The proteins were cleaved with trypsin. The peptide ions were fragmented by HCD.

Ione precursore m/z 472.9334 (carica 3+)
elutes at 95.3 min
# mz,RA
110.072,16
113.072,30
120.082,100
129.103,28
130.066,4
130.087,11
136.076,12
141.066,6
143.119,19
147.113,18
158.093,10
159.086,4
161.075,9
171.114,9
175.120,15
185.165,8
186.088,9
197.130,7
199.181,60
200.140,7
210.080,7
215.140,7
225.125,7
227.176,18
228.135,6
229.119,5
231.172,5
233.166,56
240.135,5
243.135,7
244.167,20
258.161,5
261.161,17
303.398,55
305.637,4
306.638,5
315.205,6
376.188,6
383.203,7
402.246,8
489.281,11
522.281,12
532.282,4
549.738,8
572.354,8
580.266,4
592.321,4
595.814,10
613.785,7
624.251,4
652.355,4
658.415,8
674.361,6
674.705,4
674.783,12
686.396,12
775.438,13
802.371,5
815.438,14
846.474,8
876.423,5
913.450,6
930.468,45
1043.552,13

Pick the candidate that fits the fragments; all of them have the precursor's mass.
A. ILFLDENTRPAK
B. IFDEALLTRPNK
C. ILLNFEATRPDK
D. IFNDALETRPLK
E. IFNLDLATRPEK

Chosen: A (ILFLDENTRPAK). Match counts for b and y ions: 11 for A, 4 for B, 4 for C, 4 for D and 3 for E.

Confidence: confident
Marked peaks: imm F (120.082) | y1-H2O (129.103) | y1-NH3 (130.087) | y1 (147.113) | a2 (199.181) | y2-H2O (200.140) | b2 (227.176) | y3 (315.205) | int. FLD (376.188) | y9(2+) (522.281) | y5 (572.354) | y10(2+) (595.814) | y11(2+) (652.355) | y6 (686.396) | y7 (815.438) | y8 (930.468) | y9 (1043.552)